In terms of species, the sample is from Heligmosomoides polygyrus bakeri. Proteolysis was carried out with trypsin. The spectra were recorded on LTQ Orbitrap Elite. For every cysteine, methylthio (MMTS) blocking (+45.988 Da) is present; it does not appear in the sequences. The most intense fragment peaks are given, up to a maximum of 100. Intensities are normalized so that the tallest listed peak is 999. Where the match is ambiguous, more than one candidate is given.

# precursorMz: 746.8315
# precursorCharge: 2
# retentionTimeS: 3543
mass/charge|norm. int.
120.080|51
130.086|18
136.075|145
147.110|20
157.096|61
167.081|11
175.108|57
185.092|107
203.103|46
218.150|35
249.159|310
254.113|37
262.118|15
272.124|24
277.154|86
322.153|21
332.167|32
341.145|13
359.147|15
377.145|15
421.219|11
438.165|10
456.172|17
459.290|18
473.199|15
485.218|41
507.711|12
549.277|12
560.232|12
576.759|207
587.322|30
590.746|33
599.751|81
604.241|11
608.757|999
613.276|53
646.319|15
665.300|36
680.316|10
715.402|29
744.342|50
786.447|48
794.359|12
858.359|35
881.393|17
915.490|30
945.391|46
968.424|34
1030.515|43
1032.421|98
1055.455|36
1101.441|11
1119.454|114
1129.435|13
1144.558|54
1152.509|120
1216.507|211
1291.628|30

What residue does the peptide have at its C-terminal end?
Arginine, i.e. R.

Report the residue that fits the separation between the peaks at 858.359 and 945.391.
Subtraction gives 87.032, which matches the residue mass of serine (S) (87.032).

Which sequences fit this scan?
  YLPSSSNMQYM(+15.99)R (confidence 99%)

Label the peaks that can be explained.
y10++ 608.757; a2 249.159; y10 1216.507; y10-CH4SO++ 576.759; immonium Y 136.075; y10-CH4SO 1152.509; y9 1119.454; int. PS 185.092; y8 1032.421; b2 277.154; y10-H2O++ 599.751; int. PS-CO 157.096; y4 613.276; y7 945.391; y3 485.218; int. PSS-H2O 254.113; y9-CH4SO 1055.455; y11++ 665.300; y6 858.359; y8-CH4SO 968.424; int. PSS 272.124; y2 322.153; y7-CH4SO 881.393; y7++ 473.199; y4-CH4SO 549.277; y9++ 560.232; y8-H2O++ 507.711; y6-CH4SO 794.359; y3-CH4SO 421.219; y9-H2O 1101.441; int. PSSSNM 604.241; int. PS-H2O 167.081; y5-CH4SO 680.316

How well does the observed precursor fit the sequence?
The m/z calculates to 746.8316, so the error is -0.1 ppm.

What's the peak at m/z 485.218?
The peak at m/z 485.218 is assigned to y3, which represents the last 3 residues (YMR), charge 1+.

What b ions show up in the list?
b2.

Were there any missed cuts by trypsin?
Zero missed sites.